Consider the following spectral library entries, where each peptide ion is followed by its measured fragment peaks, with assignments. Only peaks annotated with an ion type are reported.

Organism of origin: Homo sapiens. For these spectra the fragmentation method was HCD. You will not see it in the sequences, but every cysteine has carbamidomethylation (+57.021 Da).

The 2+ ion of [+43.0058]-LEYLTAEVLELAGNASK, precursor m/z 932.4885
129.10 : 403 (a1);
130.09 : 78 (y1-NH3);
136.08 : 253 (imm. Y);
147.11 : 140 (y1);
157.10 : 527 (b1);
197.13 : 85 (internal LT-H2O);
215.14 : 184 (internal LT);
234.14 : 83 (y2);
243.13 : 206 (internal LE);
286.14 : 1000 (b2);
300.16 : 101 (internal AEV);
342.20 : 239 (internal EVL);
406.20 : 112 (internal EYL);
419.23 : 121 (y4);
449.20 : 628 (b3);
476.25 : 441 (y5);
547.28 : 376 (y6);
562.29 : 219 (b4);
645.33 : 176 (b5-H2O);
660.37 : 218 (y7);
716.37 : 199 (b6-H2O);
789.41 : 89 (y8);
885.47 : 83 (y9-NH3);
902.50 : 171 (y9);
1130.61 : 129 (y11)
Posterior probability: 0.99

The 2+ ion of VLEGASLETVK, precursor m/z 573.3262
102.06 : 37 (imm. E);
129.10 : 125 (y1-H2O);
130.09 : 69 (y1-NH3);
147.11 : 161 (y1);
169.06 : 20 (internal EG-H2O);
185.17 : 1000 (a2);
187.07 : 29 (internal EG);
213.09 : 30 (internal ET-H2O);
213.16 : 336 (b2);
215.14 : 120 (internal LE-CO);
216.10 : 35 (internal GAS);
231.10 : 19 (internal ET);
243.13 : 119 (internal LE);
246.18 : 68 (y2);
258.11 : 31 (internal EGA);
300.16 : 35 (internal LEG);
312.16 : 40 (internal SLE-H2O);
326.17 : 40 (internal LET-H2O);
329.18 : 22 (internal GASL);
330.17 : 45 (internal SLE);
344.18 : 36 (internal LET);
345.14 : 29 (internal EGAS);
347.23 : 201 (y3);
431.21 : 26 (internal SLET);
458.26 : 58 (y4-H2O);
476.27 : 158 (y4);
589.36 : 84 (y5);
658.38 : 21 (y6-H2O);
676.39 : 128 (y6);
747.43 : 55 (y7);
786.44 : 24 (y8-H2O);
804.45 : 295 (y8);
915.48 : 99 (y9-H2O);
933.49 : 312 (y9);
1046.57 : 49 (y10)
Posterior probability: 0.99

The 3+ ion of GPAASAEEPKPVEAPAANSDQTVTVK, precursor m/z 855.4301
127.09 : 528 (a2);
129.10 : 607 (y1-H2O);
130.09 : 155 (y1-NH3);
147.11 : 361 (y1);
155.08 : 735 (b2);
198.12 : 160 (a3);
226.12 : 1000 (b3);
240.13 : 447 (internal PAA);
269.16 : 364 (a4);
297.16 : 504 (b4);
326.17 : 417 (internal PVE);
347.23 : 554 (y3);
354.18 : 209 (internal PAAN);
397.21 : 277 (internal PVEA);
437.22 : 194 (b6-H2O);
551.32 : 217 (internal PKPVE);
615.82 : 387 (y12++);
622.35 : 403 (internal PKPVEA);
675.40 : 261 (y6);
695.30 : 150 (b8-H2O);
713.31 : 205 (b8);
877.46 : 221 (y8);
991.51 : 399 (y9);
1062.55 : 444 (y10);
1133.59 : 201 (y11);
1134.58 : 265 (b12);
1230.63 : 720 (y12);
1301.68 : 255 (y13);
1334.66 : 439 (b14);
1626.83 : 257 (y16)
Posterior probability: 0.99